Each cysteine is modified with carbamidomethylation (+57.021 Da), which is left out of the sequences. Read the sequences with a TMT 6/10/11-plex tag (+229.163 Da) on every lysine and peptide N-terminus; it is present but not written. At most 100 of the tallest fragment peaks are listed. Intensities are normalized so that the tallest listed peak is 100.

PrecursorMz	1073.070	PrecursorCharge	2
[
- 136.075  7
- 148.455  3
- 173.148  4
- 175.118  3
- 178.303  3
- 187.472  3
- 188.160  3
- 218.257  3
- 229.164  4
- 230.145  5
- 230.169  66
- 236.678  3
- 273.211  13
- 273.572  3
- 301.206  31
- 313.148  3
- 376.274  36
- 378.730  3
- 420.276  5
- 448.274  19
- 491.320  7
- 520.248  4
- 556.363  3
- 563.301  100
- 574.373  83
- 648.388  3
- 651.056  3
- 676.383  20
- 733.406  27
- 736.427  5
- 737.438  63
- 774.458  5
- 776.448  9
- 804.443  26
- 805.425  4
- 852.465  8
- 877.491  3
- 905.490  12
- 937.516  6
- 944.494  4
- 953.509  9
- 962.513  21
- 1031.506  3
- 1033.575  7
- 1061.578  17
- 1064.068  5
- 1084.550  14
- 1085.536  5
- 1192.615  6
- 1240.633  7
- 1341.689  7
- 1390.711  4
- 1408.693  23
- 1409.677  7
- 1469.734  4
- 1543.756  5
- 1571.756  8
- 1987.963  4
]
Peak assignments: 563.301 (b3) | 574.373 (y3) | 230.169 (intact tag) | 737.438 (y4) | 376.274 (y1) | 301.206 (b1) | 733.406 (b5) | 804.443 (b6) | 1408.693 (b12) | 962.513 (b8) | 676.383 (b4) | 448.274 (b2) | 1061.578 (b9) | 1084.550 (y7) | 273.211 (a1) | 905.490 (b7) | 953.509 (y6) | 776.448 (a6) | 852.465 (y5) | 1571.756 (b13) | 1341.689 (y10) | 1240.633 (y9) | 136.075 (imm. Y) | 1192.615 (b10) | 420.276 (a2) | 1543.756 (a13) | 1064.068 (parent-H2O^2+) | 1469.734 (y12) | 944.494 (b8-H2O) | 877.491 (a7) | 556.363 (y3-H2O) | 648.388 (a4)
Candidate peptides:
- AFDLGATGVMTDYPTK | confident
Calculated monoisotopic mass: 2144.1229 Da
Explained intensity: 86%
Backbone bonds with an ion: 14 of 15
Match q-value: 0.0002
Observed mass: 2144.125 Da
Residues whose order the peaks leave open: P14-T15

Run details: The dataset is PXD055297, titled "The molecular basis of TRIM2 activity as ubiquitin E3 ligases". Species listed for the study: Homo sapiens and Mus musculus. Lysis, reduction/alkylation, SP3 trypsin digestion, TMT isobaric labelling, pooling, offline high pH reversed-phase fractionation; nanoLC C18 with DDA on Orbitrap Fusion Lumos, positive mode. Sample conditions: method: TMT isobaric labelling, high pH reversed-phase fractionation, nanoLC-MS/MS DDA; fraction: fraction 3. Proteolysis was carried out with trypsin. The spectra were recorded with HCD fragmentation.